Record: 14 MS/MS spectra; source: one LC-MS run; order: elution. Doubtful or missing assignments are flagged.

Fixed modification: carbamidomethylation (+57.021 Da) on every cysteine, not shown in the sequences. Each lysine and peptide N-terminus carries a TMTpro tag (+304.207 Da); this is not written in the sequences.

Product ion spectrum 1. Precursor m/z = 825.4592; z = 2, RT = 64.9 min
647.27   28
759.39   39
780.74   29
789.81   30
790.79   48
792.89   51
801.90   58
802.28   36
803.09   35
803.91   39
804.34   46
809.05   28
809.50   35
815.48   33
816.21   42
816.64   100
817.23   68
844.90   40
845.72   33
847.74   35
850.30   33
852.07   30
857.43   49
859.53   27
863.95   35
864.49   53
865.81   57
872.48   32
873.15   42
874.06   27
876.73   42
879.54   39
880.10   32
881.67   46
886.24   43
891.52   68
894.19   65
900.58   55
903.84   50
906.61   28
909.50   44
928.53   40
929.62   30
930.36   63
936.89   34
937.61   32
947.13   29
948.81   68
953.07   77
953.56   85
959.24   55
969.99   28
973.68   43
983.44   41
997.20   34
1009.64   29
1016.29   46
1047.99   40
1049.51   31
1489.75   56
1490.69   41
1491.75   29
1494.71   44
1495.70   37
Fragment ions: 759.39 -> b5, 816.21 -> p-18^2
Best hit: AQAALSVNICAAR selected as M+1 (prob. 0.25); alternatively anything else (prob. 0.75)

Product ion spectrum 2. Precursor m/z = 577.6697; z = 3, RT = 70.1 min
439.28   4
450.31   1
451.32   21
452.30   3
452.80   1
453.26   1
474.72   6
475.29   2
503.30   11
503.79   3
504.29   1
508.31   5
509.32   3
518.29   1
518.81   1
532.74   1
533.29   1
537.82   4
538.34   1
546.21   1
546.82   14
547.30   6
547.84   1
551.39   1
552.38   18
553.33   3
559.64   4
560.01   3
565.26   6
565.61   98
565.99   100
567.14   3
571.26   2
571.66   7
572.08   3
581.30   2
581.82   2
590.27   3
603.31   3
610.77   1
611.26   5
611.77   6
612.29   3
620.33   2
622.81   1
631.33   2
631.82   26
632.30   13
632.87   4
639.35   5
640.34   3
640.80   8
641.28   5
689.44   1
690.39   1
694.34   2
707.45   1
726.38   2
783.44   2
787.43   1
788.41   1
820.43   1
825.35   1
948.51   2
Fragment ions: 451.32 -> y1 +K, 552.38 -> y2 +T, 639.35 -> y3 +S, 726.38 -> y4 +S, 620.33 -> b3 +AML, 503.30 -> b8^2, 546.82 -> b9^2 +S, 631.82 -> b11-18^2, 452.30 -> y1 isotope, 553.33 -> y2 isotope, 640.34 -> y3 isotope
Best hit: AMLSLGAGSSTK (prob. 0.90)
Explained intensity: 24%
Termini: one end was not made by the enzyme

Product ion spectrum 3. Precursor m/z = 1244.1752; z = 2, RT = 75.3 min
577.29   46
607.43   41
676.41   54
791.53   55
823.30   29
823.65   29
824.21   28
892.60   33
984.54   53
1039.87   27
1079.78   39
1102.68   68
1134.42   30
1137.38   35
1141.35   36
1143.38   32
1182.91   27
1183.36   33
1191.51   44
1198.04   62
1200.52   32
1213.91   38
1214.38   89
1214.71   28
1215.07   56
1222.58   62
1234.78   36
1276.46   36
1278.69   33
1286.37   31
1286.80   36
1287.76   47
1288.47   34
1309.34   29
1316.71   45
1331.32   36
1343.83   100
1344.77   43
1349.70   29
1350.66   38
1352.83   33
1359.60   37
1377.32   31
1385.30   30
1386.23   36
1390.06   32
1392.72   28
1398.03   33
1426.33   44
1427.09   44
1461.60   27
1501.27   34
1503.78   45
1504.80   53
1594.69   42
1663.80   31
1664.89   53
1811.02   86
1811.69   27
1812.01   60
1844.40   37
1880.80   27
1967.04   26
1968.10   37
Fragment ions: 607.43 -> y2 +RK, 791.53 -> y4 +AI, 892.60 -> y5 +T, 1102.68 -> y7 +PL, 1286.80 -> y9 +PS, 1343.83 -> y10 +G, 1503.78 -> y11 +C, 1663.80 -> y12 +C, 1811.02 -> y13 +F, 1967.04 -> y15 +GV, 577.29 -> b3 +SQG, 676.41 -> b4 +V, 1143.38 -> b7 +FCC, 1200.52 -> b8 +G, 1594.69 -> b12, 823.30 -> b5 or y12-18^2, 1234.78 -> p-18^2, 1344.77 -> y10 isotope, 1504.80 -> y11 isotope, 1968.10 -> y15 isotope
Best hit: SQGVFCCGPSPLTAIRK selected as M+1 (prob. 0.99)
Explained intensity: 35%

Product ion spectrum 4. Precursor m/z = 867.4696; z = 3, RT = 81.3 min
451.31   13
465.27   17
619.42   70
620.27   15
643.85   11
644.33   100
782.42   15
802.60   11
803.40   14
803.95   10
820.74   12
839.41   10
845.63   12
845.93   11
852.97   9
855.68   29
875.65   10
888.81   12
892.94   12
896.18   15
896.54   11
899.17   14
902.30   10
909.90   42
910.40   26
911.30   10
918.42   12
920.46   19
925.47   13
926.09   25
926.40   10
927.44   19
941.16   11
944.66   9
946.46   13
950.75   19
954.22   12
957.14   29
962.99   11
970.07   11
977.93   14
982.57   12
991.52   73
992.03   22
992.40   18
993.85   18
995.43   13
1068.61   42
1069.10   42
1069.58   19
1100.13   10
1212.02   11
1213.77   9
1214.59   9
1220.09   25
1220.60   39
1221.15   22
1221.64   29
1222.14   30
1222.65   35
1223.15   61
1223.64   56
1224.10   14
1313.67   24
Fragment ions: 451.31 -> y1 +K, 619.42 -> y3 +PA, 782.42 -> y4 +Y, 896.54 -> y5 +N, 995.43 -> y6 +V, 1313.67 -> y9 +NGF, 946.46 -> y14^2, 1068.61 -> y16^2 +PF, 465.27 -> b1 +C, 644.33 -> b8^2, 803.40 -> b11^2 +NGF, 852.97 -> b12^2 +V, 909.90 -> b13^2 +N, 991.52 -> b14^2 +Y, 620.27 -> y3 isotope
Best hit: CPFPLRPDNGFVNYPAK (prob. 0.99)
Explained intensity: 34%

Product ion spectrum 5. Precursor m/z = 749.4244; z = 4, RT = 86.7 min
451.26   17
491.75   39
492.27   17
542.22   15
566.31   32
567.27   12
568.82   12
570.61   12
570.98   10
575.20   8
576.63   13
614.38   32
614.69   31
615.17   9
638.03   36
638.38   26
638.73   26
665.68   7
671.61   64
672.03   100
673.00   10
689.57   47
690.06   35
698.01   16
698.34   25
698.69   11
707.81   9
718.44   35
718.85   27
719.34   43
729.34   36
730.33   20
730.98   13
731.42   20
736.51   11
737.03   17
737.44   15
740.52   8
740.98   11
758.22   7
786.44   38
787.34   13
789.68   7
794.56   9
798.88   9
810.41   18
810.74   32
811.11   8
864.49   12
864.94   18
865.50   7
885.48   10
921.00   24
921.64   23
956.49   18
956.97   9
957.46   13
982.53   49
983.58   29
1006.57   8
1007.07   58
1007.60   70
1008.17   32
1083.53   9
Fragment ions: 451.26 -> y1 +K, 566.31 -> y2 +D, 729.34 -> y3 +Y, 786.44 -> y4 +G, 885.48 -> y5 +V, 982.53 -> y6 +P, 491.75 -> y6^2, 1083.53 -> y7 +T, 737.44 -> b1 +K, 864.49 -> b9^2, 921.00 -> b10^2 +I, 956.49 -> b11^2 +A, 1007.07 -> b12^2 +T, 567.27 -> y2 isotope, 730.33 -> y3 isotope, 787.34 -> y4 isotope, 983.58 -> y6 isotope
Best hit: KTEIICCTLIATPVGYDK (prob. 0.99)
Explained intensity: 30%
Termini: one end was not made by the enzyme

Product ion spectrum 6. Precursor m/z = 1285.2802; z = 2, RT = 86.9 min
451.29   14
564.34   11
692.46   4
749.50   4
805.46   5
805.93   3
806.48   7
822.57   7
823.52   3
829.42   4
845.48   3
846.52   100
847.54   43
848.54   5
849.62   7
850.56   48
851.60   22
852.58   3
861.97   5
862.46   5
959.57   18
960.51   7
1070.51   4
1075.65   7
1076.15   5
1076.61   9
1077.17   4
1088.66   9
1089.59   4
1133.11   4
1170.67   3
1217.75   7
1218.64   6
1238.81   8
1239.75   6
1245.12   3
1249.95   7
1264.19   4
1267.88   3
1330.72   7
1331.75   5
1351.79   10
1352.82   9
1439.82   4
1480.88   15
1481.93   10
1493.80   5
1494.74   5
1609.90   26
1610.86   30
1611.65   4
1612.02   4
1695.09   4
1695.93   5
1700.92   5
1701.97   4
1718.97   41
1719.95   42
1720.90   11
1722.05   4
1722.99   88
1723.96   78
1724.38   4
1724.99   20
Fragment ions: 451.29 -> y1 +K, 564.34 -> y2 +L, 692.46 -> y3 +Q, 749.50 -> y4 +G, 846.52 -> y5 +P, 959.57 -> y6 +L, 1088.66 -> y7 +E, 1217.75 -> y8 +E, 1330.72 -> y9 +L, 1493.80 -> y10 +Y, 1718.97 -> y12 +PQ, 1076.61 -> y13^2 +K, 850.56 -> b2 +LK, 1075.65 -> b4 +PQ, 1238.81 -> b5 +Y, 1351.79 -> b6 +L, 1480.88 -> b7 +E, 1609.90 -> b8 +E, 1722.99 -> b9 +L, 829.42 -> y5-17, 1700.92 -> y12-18, 822.57 -> a2, 1695.09 -> a9, 847.54 -> y5 isotope, 851.60 -> b2 isotope, 960.51 -> y6 isotope, 1089.59 -> y7 isotope, 1218.64 -> y8 isotope, 1239.75 -> b5 isotope, 1331.75 -> y9 isotope, 1352.82 -> b6 isotope, 1481.93 -> b7 isotope, 1494.74 -> y10 isotope, 1610.86 -> b8 isotope, 1719.95 -> y12 isotope, 1723.96 -> b9 isotope
Best hit: LKPQYLEELPGQLK selected as M+1 (prob. 0.99)
Explained intensity: 83%

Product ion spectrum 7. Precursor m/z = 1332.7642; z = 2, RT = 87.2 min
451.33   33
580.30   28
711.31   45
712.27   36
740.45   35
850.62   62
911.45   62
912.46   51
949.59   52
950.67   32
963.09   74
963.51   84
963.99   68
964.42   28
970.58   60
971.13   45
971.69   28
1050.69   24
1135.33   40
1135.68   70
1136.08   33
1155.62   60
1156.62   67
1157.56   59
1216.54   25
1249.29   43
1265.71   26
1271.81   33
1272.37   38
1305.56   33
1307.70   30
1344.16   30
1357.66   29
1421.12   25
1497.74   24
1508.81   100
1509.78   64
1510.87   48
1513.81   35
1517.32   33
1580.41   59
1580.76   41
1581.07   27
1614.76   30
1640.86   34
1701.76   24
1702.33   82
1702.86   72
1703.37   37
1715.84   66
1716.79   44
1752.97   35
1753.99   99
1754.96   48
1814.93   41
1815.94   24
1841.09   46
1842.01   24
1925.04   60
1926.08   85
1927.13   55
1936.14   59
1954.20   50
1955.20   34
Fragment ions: 451.33 -> y1 +K, 580.30 -> y2 +E, 711.31 -> y3 +M, 911.45 -> y5 +SI, 1155.62 -> y7 +ML, 1513.81 -> y10 +NQ[Deamidated]D, 1614.76 -> y11 +T, 1715.84 -> y12 +T, 1814.93 -> y13 +V, 850.62 -> b2 +IK, 949.59 -> b3 +V, 1050.69 -> b4 +T, 1265.71 -> b6 +TN, 1640.86 -> b9 +Q[Deamidated]DM, 1753.99 -> b10 +L, 1841.09 -> b11 +S, 1954.20 -> b12 +I, 1936.14 -> b12-18, 950.67 -> b3 isotope, 1716.79 -> y12 isotope, 1754.96 -> b10 isotope, 1815.94 -> y13 isotope, 1842.01 -> b11 isotope, 1955.20 -> b12 isotope
Best hit: IKVTTNQ[Deamidated]DMLSIMEK (prob. 0.55); alternatively IKVTTN[Deamidated]QDMLSIMEK (prob. 0.10); alternatively anything else (prob. 0.35)

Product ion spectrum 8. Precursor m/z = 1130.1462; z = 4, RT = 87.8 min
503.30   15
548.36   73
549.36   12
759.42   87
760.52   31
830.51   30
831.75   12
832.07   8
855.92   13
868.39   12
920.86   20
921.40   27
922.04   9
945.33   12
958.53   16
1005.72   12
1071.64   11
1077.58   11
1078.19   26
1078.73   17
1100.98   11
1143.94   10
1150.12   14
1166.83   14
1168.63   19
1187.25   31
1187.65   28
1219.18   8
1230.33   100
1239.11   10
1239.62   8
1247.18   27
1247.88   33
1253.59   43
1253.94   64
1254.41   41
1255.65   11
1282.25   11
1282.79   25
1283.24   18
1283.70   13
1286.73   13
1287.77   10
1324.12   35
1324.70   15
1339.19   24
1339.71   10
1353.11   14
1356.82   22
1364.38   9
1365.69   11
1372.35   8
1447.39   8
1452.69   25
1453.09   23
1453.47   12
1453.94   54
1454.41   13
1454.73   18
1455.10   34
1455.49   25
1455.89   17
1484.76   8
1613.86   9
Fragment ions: 548.36 -> y2 +PK, 759.42 -> y4 +PN, 830.51 -> y5 +A, 958.53 -> y6 +Q, 1071.64 -> y7 +I, 1286.73 -> y9 +SQ, 1455.49 -> y21^2, 1078.19 -> b22^3, 1187.65 -> b25^3 +SQI, 1230.33 -> b26^3 +Q, 1253.94 -> b27^3 +A, 1324.12 -> b29^3 +PN, 549.36 -> y2 isotope, 760.52 -> y4 isotope, 1287.77 -> y9 isotope
Best hit: GVQKVVSQSSIYSQTEN[Deamidated]LIAGKSQIQAPNPK (prob. 0.30); alternatively GVQKVVSQSSIYSQTENLIAGKSQ[Deamidated]IQAPNPK (prob. 0.20); alternatively GVQKVVSQSSIYSQTENLIAGKSQIQAPNPK selected as M+1 (prob. 0.10); alternatively GVQKVVSQ[Deamidated]SSIYSQTENLIAGKSQIQAPNPK (prob. 0.10); alternatively anything else (prob. 0.30)

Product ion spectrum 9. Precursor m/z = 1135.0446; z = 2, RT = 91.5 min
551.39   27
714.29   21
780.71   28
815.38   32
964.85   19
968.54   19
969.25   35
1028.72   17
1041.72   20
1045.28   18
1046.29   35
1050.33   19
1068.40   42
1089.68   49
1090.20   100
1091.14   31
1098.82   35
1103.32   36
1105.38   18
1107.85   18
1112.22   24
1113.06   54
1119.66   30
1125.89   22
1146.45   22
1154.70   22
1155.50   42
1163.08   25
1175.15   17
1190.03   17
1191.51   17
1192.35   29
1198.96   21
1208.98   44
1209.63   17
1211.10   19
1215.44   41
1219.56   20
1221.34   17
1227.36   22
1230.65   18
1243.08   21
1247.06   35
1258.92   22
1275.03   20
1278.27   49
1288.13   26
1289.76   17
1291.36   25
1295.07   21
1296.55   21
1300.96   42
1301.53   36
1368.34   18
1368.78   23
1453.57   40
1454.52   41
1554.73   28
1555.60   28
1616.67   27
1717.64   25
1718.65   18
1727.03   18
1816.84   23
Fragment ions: 1154.70 -> y9, 1453.57 -> y12 +PAM, 1554.73 -> y13 +T, 1717.64 -> y14 +Y, 1816.84 -> y15 +V, 551.39 -> b2 +FV, 714.29 -> b3 +Y, 815.38 -> b4 +T, 1454.52 -> y12 isotope, 1555.60 -> y13 isotope, 1718.65 -> y14 isotope
Best hit: FVYTPAMESVCGYFHR selected as M+1 (prob. 0.45); alternatively anything else (prob. 0.55)

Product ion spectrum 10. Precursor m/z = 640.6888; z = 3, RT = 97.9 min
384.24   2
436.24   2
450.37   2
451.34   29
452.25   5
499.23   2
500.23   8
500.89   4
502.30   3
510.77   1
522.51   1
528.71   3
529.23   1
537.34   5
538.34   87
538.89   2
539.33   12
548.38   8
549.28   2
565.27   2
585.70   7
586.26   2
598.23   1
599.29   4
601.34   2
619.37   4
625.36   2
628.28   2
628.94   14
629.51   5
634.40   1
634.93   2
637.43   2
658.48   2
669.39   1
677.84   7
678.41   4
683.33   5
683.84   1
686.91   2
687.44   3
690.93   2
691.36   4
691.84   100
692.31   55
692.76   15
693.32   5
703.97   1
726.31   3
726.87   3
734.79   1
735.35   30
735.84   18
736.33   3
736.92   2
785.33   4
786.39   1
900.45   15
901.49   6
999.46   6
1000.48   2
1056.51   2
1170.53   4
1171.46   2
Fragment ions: 451.34 -> y1 +K, 538.34 -> y2 +S, 599.29 -> b2 +MY, 785.33 -> b3 +W, 900.45 -> b4 +D, 999.46 -> b5 +V, 500.23 -> b5^2, 1056.51 -> b6 +G, 528.71 -> b6^2, 1170.53 -> b7 +N, 585.70 -> b7^2, 691.84 -> b9^2 +LV, 735.35 -> b10^2 +S, 619.37 -> y3-18, 726.31 -> b10-18^2, 786.39 -> b3 isotope, 901.49 -> b4 isotope, 1000.48 -> b5 isotope, 1171.46 -> b7 isotope
Best hit: MYWDVGNLVSK (prob. 0.99)
Explained intensity: 59%
Protein's organism: Macaca mulatta
Termini: one end was not made by the enzyme

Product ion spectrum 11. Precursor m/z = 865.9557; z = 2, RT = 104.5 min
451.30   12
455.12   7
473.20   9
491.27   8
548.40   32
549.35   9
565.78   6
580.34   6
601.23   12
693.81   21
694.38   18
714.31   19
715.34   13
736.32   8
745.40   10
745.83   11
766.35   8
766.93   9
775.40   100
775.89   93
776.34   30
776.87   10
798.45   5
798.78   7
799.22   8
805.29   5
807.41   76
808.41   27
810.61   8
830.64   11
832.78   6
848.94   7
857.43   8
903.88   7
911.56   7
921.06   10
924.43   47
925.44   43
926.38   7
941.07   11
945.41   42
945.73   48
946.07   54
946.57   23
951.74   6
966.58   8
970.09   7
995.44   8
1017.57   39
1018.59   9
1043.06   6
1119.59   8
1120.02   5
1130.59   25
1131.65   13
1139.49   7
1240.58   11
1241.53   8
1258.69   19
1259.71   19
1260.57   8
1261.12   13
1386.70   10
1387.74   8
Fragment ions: 473.20 -> y3 +QYY, 601.23 -> y4 +Q, 714.31 -> y5 +L, 924.43 -> y7 +PI, 995.44 -> y8 +A, 1139.49 -> y10 +GS, 1240.58 -> y11 +T, 491.27 -> b1 +W, 736.32 -> b4 +TGS, 807.41 -> b5 +A, 1017.57 -> b7 +PI, 1130.59 -> b8 +L, 1258.69 -> b9 +Q, 1386.70 -> b10 +Q, 455.12 -> y3-18, 808.41 -> b5 isotope, 1018.59 -> b7 isotope, 1131.65 -> b8 isotope, 1241.53 -> y11 isotope, 1387.74 -> b10 isotope
Best hit: WTGSAPILQQYY (prob. 0.99)
Explained intensity: 32%
Termini: one end was not made by the enzyme

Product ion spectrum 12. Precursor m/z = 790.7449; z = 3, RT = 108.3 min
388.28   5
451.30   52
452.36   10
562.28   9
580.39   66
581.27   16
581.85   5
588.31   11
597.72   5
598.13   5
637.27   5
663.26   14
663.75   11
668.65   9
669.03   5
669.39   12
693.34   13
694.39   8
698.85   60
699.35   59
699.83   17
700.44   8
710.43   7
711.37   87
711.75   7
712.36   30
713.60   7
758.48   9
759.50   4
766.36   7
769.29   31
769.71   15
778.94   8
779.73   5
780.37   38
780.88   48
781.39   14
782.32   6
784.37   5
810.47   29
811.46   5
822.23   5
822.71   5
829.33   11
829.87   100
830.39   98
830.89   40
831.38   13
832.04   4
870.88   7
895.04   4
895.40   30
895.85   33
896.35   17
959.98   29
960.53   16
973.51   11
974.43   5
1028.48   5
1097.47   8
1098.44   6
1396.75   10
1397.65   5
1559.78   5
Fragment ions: 451.30 -> y1 +K, 580.39 -> y2 +E, 711.37 -> y3 +M, 810.47 -> y4 +V, 973.51 -> y5 +Y, 588.31 -> y7^2 +MA, 1097.47 -> b6, 598.13 -> b7^2 +P, 663.26 -> b8^2 +M, 1396.75 -> b9 +A, 698.85 -> b9^2, 1559.78 -> b10 +Y, 780.88 -> b10^2, 829.87 -> b11^2 +V, 895.85 -> b12^2 +M, 959.98 -> b13^2 +E, 562.28 -> y2-18, 693.34 -> y3-18, 452.36 -> y1 isotope, 581.27 -> y2 isotope, 811.46 -> y4 isotope, 974.43 -> y5 isotope, 1098.44 -> b6 isotope, 1397.65 -> b9 isotope
Best hit: LLYECNPMAYVMEK selected as M+1 (prob. 0.99)
Explained intensity: 52%

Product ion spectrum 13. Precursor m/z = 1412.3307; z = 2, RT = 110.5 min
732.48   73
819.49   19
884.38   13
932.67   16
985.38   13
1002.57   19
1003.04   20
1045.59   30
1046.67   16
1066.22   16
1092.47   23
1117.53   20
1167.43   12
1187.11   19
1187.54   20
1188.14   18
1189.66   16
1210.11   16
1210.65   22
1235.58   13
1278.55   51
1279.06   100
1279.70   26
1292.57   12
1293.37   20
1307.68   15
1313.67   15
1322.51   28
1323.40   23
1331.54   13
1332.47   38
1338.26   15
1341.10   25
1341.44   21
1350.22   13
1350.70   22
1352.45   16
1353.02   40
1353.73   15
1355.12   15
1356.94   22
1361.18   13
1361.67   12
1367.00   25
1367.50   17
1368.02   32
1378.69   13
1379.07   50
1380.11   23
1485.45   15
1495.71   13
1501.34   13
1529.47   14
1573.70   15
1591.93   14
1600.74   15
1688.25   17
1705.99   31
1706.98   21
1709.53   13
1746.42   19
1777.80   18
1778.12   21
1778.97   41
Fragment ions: 732.48 -> y4, 819.49 -> y5 +S, 932.67 -> y6 +L, 1045.59 -> y7 +L, 1307.68 -> y9 +FD, 1705.99 -> y12 +RLE, 1002.57 -> b7, 1117.53 -> b8 +D, 1778.12 -> b13, 1046.67 -> y7 isotope, 1706.98 -> y12 isotope
Best hit: VPISLSTDRLEFDLLSPAIK selected as M+1 (prob. 0.90)
Explained intensity: 20%

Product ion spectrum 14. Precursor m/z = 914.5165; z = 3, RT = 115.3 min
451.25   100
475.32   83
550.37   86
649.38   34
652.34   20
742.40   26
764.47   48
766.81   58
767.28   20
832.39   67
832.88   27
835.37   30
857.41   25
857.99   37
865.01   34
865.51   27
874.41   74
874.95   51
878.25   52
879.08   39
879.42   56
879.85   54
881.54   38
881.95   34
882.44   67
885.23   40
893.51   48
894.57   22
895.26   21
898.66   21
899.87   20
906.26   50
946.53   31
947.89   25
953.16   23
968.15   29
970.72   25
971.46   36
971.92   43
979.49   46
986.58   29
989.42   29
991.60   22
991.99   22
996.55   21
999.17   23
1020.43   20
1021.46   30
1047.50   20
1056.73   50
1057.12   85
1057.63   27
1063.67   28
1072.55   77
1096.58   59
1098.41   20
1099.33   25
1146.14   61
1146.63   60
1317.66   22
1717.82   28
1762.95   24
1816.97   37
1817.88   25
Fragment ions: 451.25 -> y1 +K, 550.37 -> y2 +V, 649.38 -> y3 +V, 764.47 -> y4 +D, 979.49 -> y6 +SQ, 835.37 -> y12^2, 475.32 -> b2 +AV, 1072.55 -> b8, 832.39 -> b13^2, 1762.95 -> b14 +V, 882.44 -> b14^2, 989.42 -> b16^2 +SQ, 1047.50 -> b17^2 +D, 1096.58 -> b18^2 +V, 1146.14 -> b19^2 +V
Best hit: AVPSLDNAPFSFIVSQDVVK (prob. 0.90)
Explained intensity: 33%
Termini: one end was not made by the enzyme

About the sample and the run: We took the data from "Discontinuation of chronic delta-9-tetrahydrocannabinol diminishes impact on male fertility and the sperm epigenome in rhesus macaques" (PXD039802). The specimen is from Macaca mulatta. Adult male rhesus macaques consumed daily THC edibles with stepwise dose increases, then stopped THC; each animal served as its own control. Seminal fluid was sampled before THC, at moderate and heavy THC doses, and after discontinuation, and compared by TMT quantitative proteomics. Sample details: run type: fraction series; material: seminal fluid; mixed conditions: pre-THC, moderate THC, heavy THC and post-discontinuation samples plus pooled reference. Enzymatic digestion was performed using trypsin. What were the spectra measured on? Orbitrap Fusion. The fragment scans are low resolution (about ±0.5 m/z).